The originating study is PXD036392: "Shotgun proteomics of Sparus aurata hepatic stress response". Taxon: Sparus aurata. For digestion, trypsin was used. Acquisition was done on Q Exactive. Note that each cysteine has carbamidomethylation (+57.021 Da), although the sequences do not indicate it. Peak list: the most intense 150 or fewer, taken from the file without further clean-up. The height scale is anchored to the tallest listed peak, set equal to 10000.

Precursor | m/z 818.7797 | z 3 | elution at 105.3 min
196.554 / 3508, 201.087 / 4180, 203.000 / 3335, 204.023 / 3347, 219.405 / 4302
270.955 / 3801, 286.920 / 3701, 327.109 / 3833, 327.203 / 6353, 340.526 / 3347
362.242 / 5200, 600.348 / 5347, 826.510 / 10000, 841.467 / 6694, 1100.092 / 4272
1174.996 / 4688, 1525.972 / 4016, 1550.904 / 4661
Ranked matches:
* GIVGVNSFGFGGSNVHVILRPAEK	0.60
Assigned peaks:
600.348: y5
826.510: y7
327.203: b4